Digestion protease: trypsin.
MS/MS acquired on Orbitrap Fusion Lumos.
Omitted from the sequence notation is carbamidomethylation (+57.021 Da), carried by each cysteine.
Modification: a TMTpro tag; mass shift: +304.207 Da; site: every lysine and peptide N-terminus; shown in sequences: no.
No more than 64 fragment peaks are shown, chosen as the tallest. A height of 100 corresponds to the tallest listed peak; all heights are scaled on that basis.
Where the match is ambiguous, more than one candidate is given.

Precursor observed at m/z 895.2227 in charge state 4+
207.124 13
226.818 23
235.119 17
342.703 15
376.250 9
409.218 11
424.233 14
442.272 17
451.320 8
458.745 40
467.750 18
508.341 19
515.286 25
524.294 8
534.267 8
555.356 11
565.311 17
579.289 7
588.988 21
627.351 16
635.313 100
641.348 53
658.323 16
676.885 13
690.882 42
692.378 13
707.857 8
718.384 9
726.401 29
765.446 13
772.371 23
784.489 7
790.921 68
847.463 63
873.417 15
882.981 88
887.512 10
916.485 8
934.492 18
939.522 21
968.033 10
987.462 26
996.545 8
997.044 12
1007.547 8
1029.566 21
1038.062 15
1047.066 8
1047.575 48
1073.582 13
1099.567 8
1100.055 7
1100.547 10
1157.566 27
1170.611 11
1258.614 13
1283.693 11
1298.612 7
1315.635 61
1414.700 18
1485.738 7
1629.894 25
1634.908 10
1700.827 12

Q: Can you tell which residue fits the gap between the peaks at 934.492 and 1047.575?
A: The difference is 113.083, which corresponds to leucine or isoleucine (L/I), residue mass 113.084.

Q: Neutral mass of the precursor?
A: Mass (neutral) 3576.862 Da, computed as (m/z − 1.00728) × 4.

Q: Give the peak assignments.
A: y3 at 409.218, y5 at 635.313, y6 at 772.371, y7 at 873.417, y8 at 987.462, y9 at 1100.547, y10 at 1157.566, y10 2+ at 579.289, y11 at 1258.614, y12 at 1315.635, y12 2+ at 658.323, y13 at 1414.700, y13 2+ at 707.857, y14 at 1485.738, y17 at 1700.827, y22 2+ at 1099.567, b1 at 442.272, b2 at 555.356, b3 2+ at 342.703, b4 at 847.463, b4 2+ at 424.233, b5 at 934.492, b5 2+ at 467.750, b6 at 1047.575, b6 2+ at 524.294, b8 2+ at 641.348, b9 2+ at 690.882, b10 2+ at 726.401, b11 2+ at 790.921, b12 3+ at 565.311, b13 2+ at 882.981, b13 3+ at 588.988, b14 2+ at 939.522, b15 2+ at 968.033, b16 2+ at 996.545, b17 2+ at 1047.066, y12-NH3 at 1298.612, b5-H2O at 916.485, b5-H2O 2+ at 458.745, b6-H2O at 1029.566, b6-H2O 2+ at 515.286, b17-H2O 2+ at 1038.062, b18-H2O 2+ at 1073.582, PH-CO internal at 207.124, PH internal at 235.119, PHVAE internal at 534.267, b16 2+ iso1 at 997.044

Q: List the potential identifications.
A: HIEYSLPHVAELALGGTAVGTGLNTHPEYAR
How sure: high, 99%
Close rivals: -

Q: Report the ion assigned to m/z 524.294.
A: The annotation at m/z 524.294 is b6 2+, which stands for the first 6 residues (HIEYSL), charge 2+.

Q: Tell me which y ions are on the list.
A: y3, y5, y6, y7, y8, y9, y10, y11, y12, y13, y14, y17 and y22.